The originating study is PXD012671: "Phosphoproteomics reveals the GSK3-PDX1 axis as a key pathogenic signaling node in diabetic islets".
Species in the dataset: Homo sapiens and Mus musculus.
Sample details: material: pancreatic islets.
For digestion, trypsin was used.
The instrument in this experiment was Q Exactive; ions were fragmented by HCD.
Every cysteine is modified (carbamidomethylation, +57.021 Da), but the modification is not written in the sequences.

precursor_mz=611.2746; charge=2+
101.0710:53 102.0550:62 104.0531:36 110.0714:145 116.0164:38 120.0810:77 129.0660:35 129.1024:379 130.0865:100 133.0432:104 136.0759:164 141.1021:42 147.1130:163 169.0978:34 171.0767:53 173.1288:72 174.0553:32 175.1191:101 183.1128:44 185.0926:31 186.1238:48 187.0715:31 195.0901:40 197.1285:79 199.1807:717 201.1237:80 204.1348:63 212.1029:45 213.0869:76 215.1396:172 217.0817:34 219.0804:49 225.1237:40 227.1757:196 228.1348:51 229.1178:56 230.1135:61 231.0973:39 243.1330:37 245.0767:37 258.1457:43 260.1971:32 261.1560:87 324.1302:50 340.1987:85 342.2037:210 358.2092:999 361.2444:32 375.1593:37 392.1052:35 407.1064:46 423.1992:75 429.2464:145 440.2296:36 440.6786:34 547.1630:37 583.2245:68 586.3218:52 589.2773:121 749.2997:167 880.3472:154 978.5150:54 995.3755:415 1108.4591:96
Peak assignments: y(1) +K = 147.1130 | y(2) +G = 204.1348 | y(3) +G = 261.1560 | y(4) +P = 358.2092 | y(5) +A = 429.2464 | y(6) +C = 589.2773 | y(7)²⁺ +C = 375.1593 | y(8) +M = 880.3472 | y(8)²⁺ = 440.6786 | y(9) +D = 995.3755 | y(10) +L = 1108.4591 | b(2) +IL = 227.1757 | b(3) +D = 342.2037 | y(1)-H2O = 129.1024 | y(1)-NH3 = 130.0865 | y(2)-H2O = 186.1238 | y(4)-H2O = 340.1987 | a(2) = 199.1807 | int. AP-CO = 141.1021 | int. AP = 169.0978 | int. LD-CO = 201.1237 | int. PGG = 212.1029 | int. LD = 229.1178 | int. CCA = 392.1052 | int. DMC = 407.1064 | immonium M = 104.0531 | immonium C(cam) = 133.0432
Peptide call: ILDMCCAPGGK
Confidence: high, 99%
Lower-ranked matches: none
Modifications: only the fixed ones
Molecular formula: C49H84N14O16S3
Error: -0.4 ppm
Share of listed intensity explained: 66%
Backbone bonds with an ion: 10 of 10
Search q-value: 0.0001
Stretches of unproven order: none